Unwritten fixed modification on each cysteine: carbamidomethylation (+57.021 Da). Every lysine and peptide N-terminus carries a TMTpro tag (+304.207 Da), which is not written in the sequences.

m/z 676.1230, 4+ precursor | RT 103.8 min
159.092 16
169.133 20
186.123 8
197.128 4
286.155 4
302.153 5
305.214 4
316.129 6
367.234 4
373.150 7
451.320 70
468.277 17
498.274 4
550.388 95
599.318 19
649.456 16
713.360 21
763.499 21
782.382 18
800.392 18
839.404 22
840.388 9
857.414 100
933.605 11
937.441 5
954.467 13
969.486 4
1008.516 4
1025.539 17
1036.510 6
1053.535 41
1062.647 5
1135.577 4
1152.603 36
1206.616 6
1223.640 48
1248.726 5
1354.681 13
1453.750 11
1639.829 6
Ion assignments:
- 159.092: Imm-W
- 169.133: PV-CO internal
- 197.128: PV internal
- 286.155: VW internal
- 302.153: VAM internal
- 305.214: tag ion
- 316.129: WE internal
- 367.234: PVVA internal
- 373.150: WEG internal
- 451.320: y1
- 468.277: b1
- 498.274: PVVAM internal
- 550.388: y2
- 599.318: b2
- 649.456: y3
- 713.360: b3
- 763.499: y4
- 782.382: b4-H2O
- 800.392: b4
- 839.404: b5-H2O
- 840.388: b5-NH3
- 857.414: b5
- 933.605: y6
- 937.441: b6-NH3
- 954.467: b6
- 1025.539: a7
- 1036.510: b7-NH3
- 1053.535: b7
- 1062.647: y7
- 1135.577: b8-NH3
- 1152.603: b8
- 1206.616: b9-NH3
- 1223.640: b9
- 1248.726: y8
- 1354.681: b10
- 1453.750: b11
- 1639.829: b12
Candidate: YMNSGPVVAMVWEGLNVVK (very high, 99%)
Mods: only the fixed ones; Formula: C111[13C]14H199N25[15N]4O32S2; Precursor error: +0.0 ppm; Share of listed intensity explained: 98%; Backbone bonds with an ion: 17 of 18; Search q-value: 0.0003; Source protein: Nucleoside diphosphate kinase B (Nme2, P19804); Protein's organism: Rattus norvegicus; Observed mass: 2700.463 Da

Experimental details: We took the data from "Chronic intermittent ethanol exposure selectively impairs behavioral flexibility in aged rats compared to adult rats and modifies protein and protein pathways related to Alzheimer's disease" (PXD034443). This one is from Rattus norvegicus. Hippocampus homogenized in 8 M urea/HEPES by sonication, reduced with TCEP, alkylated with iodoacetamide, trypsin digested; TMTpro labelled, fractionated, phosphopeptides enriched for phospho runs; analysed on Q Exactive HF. Recorded for this sample: material: hippocampus; time: young adult (8 weeks old at start); tmt mix: ethanol gavage and water gavage rats; fraction: 18. The digestion used trypsin. Measurements were performed with Q Exactive HF as the instrument.